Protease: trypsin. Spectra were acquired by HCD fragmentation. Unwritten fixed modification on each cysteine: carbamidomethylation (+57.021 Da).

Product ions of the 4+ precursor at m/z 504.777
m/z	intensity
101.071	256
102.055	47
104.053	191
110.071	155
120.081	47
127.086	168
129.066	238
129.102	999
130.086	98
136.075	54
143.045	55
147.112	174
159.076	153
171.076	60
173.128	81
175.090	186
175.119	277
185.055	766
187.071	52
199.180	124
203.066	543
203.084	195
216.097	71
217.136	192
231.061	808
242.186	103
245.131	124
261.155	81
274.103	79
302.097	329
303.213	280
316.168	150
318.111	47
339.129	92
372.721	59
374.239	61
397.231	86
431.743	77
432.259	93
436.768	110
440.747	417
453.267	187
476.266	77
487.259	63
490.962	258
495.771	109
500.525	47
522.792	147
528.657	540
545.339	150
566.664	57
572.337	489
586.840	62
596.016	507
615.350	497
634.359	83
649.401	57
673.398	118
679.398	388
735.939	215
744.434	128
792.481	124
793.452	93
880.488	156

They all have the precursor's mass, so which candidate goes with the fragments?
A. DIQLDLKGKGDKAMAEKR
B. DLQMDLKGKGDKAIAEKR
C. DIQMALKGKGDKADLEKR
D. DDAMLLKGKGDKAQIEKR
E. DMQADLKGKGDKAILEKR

(D)
Compare the matched b and y ions: 4 for A, 5 for B, 5 for C, 22 for D and 5 for E.

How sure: almost certain
Peaks accounted for: y1 +R at 175.119 | y2 +K at 303.213 | y3 +E at 432.259 | y4 +I at 545.339 | y5 +Q at 673.398 | y6 +A at 744.434 | y6(2+) at 372.721 | y7(2+) +K at 436.768 | y9(2+) +GD at 522.792 | y10(2+) +K at 586.840 | y11(2+) +G at 615.350 | y12(2+) +K at 679.398 | y12(3+) at 453.267 | y13(2+) +L at 735.939 | y13(3+) at 490.962 | y14(2+) +L at 792.481 | y14(3+) at 528.657 | y15(3+) +M at 572.337 | y16(3+) +A at 596.016 | y17(3+) +D at 634.359 | b2 +DD at 231.061 | b3 +A at 302.097 | a2 at 203.066 | a3 at 274.103 | parent-17(4+) at 500.525 | internal-DA-28 at 159.076 | internal-AM-28 at 175.090 | internal-DA at 187.071 | internal-AM at 203.084 | internal-ML-28 at 217.136 | internal-LK at 242.186 | internal-ML at 245.131 | internal-AML at 316.168 | internal-DAM at 318.111 | imm(Q) at 101.071 | imm(E) at 102.055 | imm(M) at 104.053